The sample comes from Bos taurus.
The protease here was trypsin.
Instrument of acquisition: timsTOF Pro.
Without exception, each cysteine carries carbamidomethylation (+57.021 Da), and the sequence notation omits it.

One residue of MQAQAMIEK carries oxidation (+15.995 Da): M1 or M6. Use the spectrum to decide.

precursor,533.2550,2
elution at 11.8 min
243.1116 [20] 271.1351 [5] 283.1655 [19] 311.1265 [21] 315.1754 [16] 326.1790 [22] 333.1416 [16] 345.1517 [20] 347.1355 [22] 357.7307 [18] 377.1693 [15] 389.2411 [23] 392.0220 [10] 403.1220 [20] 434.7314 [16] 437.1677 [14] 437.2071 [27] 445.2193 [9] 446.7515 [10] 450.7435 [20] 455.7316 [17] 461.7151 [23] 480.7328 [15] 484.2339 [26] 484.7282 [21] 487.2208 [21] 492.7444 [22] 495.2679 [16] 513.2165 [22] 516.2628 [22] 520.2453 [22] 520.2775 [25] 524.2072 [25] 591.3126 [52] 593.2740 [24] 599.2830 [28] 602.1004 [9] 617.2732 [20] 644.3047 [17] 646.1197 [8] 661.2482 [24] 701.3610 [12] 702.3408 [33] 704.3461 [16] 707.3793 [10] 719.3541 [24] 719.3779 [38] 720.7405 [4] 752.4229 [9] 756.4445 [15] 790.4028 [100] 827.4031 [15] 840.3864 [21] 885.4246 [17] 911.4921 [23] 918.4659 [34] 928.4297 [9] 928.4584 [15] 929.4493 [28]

M(ox)QAQAMIEK, modified at M1. The signal assigned to y5 at 591.3126, y6 at 719.3779 and y7 at 790.4028 is compatible with M1 and not with M6.

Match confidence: 99%
Peak annotations: {"y7": 790.4028, "y5": 591.3126, "y6": 719.3779, "y8": 918.4659, "y6-17": 702.3408, "y4": 520.2775, "y3": 389.2411, "b3": 347.1355, "y6-18": 701.3610}